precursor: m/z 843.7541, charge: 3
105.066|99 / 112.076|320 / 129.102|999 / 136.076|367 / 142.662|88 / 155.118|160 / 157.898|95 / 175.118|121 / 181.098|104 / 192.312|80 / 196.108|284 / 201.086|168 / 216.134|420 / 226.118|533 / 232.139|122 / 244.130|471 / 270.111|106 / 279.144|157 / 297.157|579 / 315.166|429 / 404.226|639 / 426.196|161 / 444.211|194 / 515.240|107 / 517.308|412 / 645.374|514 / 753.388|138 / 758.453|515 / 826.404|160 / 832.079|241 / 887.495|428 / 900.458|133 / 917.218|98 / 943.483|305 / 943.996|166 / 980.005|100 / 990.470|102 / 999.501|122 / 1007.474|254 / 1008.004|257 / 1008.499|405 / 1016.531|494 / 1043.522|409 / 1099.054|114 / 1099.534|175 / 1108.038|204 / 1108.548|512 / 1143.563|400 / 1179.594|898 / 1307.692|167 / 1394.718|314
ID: (+27.99)-SKAEAESLYQSKYEELQITAGR (likely, 75%) or SK(+27.99)AEAESLYQSKYEELQITAGR (long shot, 15%)
From protein: Keratin, type II cytoskeletal 1 (KRT1, P04264)
Organism: Homo sapiens
Ion assignments (first sequence): y_10 = 1179.594; y_4 = 404.226; b_3-18 = 297.157; b_2-18 = 226.118; y_7 = 758.453; y_6 = 645.374; y_19^2+ M+1 = 1108.548; y_9 = 1016.531; b_2 = 244.130; b_3 = 315.166; y_8 = 887.495; a_2 = 216.134; y_5 = 517.308; y_18^2+ = 1043.522; y_17^2+ M+1 = 1008.499; y_20^2+ = 1143.563; Y immonium = 136.076; y_12 = 1394.718; y_16^2+ = 943.483; y_17^2+ = 1008.004; b_9 = 1007.474; y_19^2+ = 1108.038; b_4 = 444.211; y_19-17^2+ = 1099.534; internal-AE = 201.086; y_11 = 1307.692; b_4-18 = 426.196; b_8-18 = 826.404; y_13-17^2+ = 753.388; y_9-17 = 999.501; y_2 = 232.139; y_1 = 175.118; y_19-18^2+ = 1099.054; b_5 = 515.240

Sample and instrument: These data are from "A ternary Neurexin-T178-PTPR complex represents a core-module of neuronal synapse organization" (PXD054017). Organisms in this study: Mus musculus and Rattus norvegicus. The digesting enzyme was trypsin.